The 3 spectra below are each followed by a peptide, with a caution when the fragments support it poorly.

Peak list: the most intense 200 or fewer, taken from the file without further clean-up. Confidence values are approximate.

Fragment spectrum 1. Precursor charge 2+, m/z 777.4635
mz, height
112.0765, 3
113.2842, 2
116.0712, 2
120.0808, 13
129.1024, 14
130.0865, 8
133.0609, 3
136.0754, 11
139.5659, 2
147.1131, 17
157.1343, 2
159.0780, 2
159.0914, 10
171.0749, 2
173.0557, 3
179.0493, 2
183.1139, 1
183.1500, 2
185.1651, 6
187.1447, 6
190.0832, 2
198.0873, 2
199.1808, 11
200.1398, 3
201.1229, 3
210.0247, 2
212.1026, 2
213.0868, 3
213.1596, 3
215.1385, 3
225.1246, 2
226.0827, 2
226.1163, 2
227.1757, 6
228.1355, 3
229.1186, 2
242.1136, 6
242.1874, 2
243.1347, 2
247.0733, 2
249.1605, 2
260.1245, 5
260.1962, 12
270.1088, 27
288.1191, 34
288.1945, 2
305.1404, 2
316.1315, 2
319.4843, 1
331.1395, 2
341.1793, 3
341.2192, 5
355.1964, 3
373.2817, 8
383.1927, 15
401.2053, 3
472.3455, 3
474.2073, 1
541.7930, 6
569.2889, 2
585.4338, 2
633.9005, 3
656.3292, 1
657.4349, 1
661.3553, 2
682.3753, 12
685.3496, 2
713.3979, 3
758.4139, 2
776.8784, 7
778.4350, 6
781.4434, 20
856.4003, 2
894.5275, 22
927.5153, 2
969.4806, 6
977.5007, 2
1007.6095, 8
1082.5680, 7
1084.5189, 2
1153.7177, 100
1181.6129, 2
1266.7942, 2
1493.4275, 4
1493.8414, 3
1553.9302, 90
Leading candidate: (fo)-TGTIPDKDILVLIK
Match probability: 45%
Lower-ranked matches: TGT(fo)IPDKDILVLIK (40%); T(fo)GTIPDKDILVLIK (5%)
Organism: Arabidopsis thaliana
Peak annotations, assuming the first:
147.1131 → y(1)
260.1962 → y(2)
373.2817 → y(3)
472.3455 → y(4)
585.4338 → y(5)
1153.7177 → y(10)
1266.7942 → y(11)
633.9005 → y(11) 2+
288.1191 → b(3)
401.2053 → b(4)
856.4003 → b(8)
969.4806 → b(9)
1082.5680 → b(10)
541.7930 → b(10) 2+
129.1024 → y(1)-H2O
130.0865 → y(1)-NH3
242.1874 → y(2)-H2O
270.1088 → b(3)-H2O
383.1927 → b(4)-H2O
159.0780 → a(2)
260.1245 → a(3)
185.1651 → int(LV-CO)
187.1447 → int(TI-CO)
199.1808 → int(IL-CO)
201.1229 → int(DI-CO)
213.0868 → int(PD)
213.1596 → int(LV)
215.1385 → int(TI)
227.1757 → int(IL)
229.1186 → int(DI)
341.1793 → int(PDK)
569.2889 → int(PDKDI)
682.3753 → int(PDKDIL)

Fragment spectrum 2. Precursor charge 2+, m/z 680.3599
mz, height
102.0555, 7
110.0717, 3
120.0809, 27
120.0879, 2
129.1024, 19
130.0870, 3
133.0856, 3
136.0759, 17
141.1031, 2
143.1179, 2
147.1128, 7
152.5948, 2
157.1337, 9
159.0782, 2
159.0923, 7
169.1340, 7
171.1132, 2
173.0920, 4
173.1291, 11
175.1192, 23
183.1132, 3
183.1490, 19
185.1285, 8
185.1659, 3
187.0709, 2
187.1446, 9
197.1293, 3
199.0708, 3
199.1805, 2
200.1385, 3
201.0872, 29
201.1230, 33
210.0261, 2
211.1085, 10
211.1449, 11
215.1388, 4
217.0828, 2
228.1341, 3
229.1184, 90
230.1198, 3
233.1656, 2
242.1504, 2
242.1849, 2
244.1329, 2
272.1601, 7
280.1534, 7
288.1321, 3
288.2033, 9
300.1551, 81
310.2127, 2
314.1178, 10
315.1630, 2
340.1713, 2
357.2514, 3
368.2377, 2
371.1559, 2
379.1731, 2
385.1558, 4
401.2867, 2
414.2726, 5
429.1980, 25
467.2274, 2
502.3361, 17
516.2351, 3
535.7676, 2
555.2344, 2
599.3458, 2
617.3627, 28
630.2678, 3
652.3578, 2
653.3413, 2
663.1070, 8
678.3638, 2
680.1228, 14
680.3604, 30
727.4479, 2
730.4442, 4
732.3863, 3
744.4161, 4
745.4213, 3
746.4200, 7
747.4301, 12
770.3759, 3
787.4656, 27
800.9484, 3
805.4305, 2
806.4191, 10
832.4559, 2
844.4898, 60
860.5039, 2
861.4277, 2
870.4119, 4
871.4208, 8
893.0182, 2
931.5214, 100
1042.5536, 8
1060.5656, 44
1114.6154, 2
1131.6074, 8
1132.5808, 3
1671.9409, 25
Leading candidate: (fo)-SIAESGGIDTLLR
Match probability: 80%
Lower-ranked matches: S(fo)IAESGGIDTLLR (10%)
Peak annotations, assuming the first:
175.1192 → y(1)
288.2033 → y(2)
401.2867 → y(3)
502.3361 → y(4)
617.3627 → y(5)
730.4442 → y(6)
787.4656 → y(7)
844.4898 → y(8)
931.5214 → y(9)
1060.5656 → y(10)
1131.6074 → y(11)
229.1184 → b(2)
300.1551 → b(3)
429.1980 → b(4)
516.2351 → b(5)
630.2678 → b(7)
599.3458 → y(5)-H2O
1042.5536 → y(10)-H2O
211.1085 → b(2)-H2O
201.1230 → a(2)
272.1601 → a(3)
680.3604 → precursor 2+
143.1179 → int(GI-CO)
157.1337 → int(IA-CO)
171.1132 → int(GI)
173.0920 → int(AE-CO)
185.1285 → int(IA)
187.1446 → int(TL-CO)
197.1293 → int(TL-H2O)
199.0708 → int(ES-H2O)
201.0872 → int(AE)
215.1388 → int(TL)
217.0828 → int(ES)
228.1341 → int(GGI)
102.0555 → immonium E
230.1198 → b(2) isotope

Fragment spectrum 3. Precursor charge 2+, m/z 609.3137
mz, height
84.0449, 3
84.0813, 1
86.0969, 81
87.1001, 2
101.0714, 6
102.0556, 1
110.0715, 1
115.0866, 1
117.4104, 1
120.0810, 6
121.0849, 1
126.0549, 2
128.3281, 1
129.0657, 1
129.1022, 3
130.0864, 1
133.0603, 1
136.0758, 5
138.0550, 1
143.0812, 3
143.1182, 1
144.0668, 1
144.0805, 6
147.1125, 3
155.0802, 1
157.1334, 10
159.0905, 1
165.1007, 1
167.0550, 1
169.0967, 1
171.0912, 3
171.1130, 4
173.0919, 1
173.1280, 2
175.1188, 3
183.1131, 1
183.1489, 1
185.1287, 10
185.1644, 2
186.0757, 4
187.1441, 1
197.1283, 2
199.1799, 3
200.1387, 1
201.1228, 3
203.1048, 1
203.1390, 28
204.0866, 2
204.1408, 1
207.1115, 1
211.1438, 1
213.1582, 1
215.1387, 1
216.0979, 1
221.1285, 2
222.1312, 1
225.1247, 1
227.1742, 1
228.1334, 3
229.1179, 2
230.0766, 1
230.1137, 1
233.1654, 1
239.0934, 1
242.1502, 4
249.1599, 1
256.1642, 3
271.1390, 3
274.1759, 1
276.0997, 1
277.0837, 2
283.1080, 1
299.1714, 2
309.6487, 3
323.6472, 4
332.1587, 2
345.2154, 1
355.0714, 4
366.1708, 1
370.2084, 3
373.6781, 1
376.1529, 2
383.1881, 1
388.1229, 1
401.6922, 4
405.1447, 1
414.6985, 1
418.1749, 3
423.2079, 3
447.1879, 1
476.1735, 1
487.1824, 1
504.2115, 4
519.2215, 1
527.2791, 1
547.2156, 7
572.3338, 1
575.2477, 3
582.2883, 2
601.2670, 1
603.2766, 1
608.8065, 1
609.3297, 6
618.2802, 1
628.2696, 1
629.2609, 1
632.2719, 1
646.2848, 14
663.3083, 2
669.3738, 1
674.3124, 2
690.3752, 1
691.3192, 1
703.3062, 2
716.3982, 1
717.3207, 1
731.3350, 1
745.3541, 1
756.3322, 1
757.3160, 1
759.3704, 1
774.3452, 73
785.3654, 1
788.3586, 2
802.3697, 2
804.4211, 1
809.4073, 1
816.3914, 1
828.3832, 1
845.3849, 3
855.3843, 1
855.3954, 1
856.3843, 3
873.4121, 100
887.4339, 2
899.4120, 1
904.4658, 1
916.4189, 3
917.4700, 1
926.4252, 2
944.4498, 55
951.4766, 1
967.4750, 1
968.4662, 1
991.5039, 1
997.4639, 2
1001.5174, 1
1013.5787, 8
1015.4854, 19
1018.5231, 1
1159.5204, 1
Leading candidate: AAQM(ox)EVQVAAIA
Match probability: 99%
Elemental formula: C51H88N14O18S
Backbone bonds with an ion: 9 of 11
Organism: Arabidopsis thaliana
Peak annotations:
203.1390 → y(2)
274.1759 → y(3)
345.2154 → y(4)
572.3338 → y(6)
143.0812 → b(2)
271.1390 → b(3)
418.1749 → b(4)
547.2156 → b(5)
646.2848 → b(6)
774.3452 → b(7)
873.4121 → b(8)
944.4498 → b(9)
1015.4854 → b(10)
185.1287 → y(2)-H2O
256.1642 → y(3)-H2O
582.2883 → b(6)-CH4SO
628.2696 → b(6)-H2O
629.2609 → b(6)-NH3
756.3322 → b(7)-H2O
757.3160 → b(7)-NH3
855.3954 → b(8)-H2O
856.3843 → b(8)-NH3
115.0866 → a(2)
519.2215 → a(5)
143.1182 → int(VA-CO)
171.1130 → int(VA)
200.1387 → int(VQ-CO)
201.1228 → int(EV-CO)
228.1334 → int(VQ)
229.1179 → int(EV)
242.1502 → int(VAA)
276.0997 → int(QM(ox))
277.0837 → int(M(ox)E)
299.1714 → int(QVA)
370.2084 → int(QVAA)
376.1529 → int(M(ox)EV)
405.1447 → int(QM(ox)E)
504.2115 → int(QM(ox)EV)
84.0449 → immonium E-H2O
86.0969 → immonium L/I
101.0714 → immonium Q
102.0556 → immonium E
87.1001 → immonium L/I isotope
204.1408 → y(2) isotope

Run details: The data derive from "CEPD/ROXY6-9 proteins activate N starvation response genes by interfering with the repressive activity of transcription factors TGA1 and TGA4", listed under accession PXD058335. Sample: Arabidopsis thaliana. The proteins were cleaved with trypsin. Acquired on Q Exactive HF. Multiply charged fragments may be listed at their singly charged m/z, since the data were charge-deconvoluted.